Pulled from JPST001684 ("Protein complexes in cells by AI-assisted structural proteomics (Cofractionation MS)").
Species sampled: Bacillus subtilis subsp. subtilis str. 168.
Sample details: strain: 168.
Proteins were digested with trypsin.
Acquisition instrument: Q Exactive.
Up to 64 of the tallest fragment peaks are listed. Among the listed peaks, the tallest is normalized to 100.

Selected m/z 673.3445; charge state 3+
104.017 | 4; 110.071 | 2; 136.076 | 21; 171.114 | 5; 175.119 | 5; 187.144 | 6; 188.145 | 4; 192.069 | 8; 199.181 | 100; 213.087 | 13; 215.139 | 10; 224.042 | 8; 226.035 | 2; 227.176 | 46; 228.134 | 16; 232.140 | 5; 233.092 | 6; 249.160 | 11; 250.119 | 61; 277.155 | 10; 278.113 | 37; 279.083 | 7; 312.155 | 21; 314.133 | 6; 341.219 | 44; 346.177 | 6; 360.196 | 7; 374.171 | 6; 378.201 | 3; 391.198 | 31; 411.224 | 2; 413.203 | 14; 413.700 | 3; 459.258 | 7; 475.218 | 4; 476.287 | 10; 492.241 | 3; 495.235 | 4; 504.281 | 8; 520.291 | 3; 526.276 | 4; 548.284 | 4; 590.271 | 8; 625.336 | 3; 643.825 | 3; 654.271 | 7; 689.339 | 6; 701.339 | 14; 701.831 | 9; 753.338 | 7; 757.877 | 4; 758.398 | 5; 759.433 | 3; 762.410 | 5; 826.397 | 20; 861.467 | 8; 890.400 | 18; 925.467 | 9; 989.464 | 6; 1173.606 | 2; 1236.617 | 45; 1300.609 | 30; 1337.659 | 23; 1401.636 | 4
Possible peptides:
1) LLNYITPDVVHVM[Oxidation]M[Oxidation]QGR (very high)
Mods: oxidation on M13 and oxidation on M14
Formula: C88H144N24O26S2
Calculated mass: 2017.0125 Da
Precursor error: -0.4 ppm
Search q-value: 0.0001
From protein: Vegetative protein 296 (sufC, P80866)
Protein's organism: Bacillus subtilis
Neutral mass: 2017.012 Da
Peak annotations: y1 +R 175.119, y2 +G 232.140, y3 +Q 360.196, y5 +M[Oxidation]M[Oxidation] 654.271, y6 +V 753.338, y7 +H 890.400, y8 +V 989.464, y8++ 495.235, y11 +PDV 1300.609, y12++ +T 701.339, y13++ +I 757.877, b2 +LL 227.176, b3 +N 341.219, b4 +Y 504.281, y5-CH4SO 590.271, y6-CH4SO 689.339, y7-CH4SO 826.397, y8-CH4SO 925.467, y11-CH4SO 1236.617, y12-CH4SO 1337.659, a2 199.181, a4 476.287, int(IT-CO) 187.144, int(PD) 213.087, int(IT) 215.139, int(LN) 228.134, int(YI-CO) 249.160, int(NY-CO) 250.119, int(YI) 277.155, int(NY) 278.113, int(PDV) 312.155, int(TPD) 314.133, int(YIT) 378.201, int(LNY) 391.198, int(PDVV) 411.224, int(TPDV) 413.203, int(PDVVH) 548.284, imm. H 110.071, imm. Y 136.076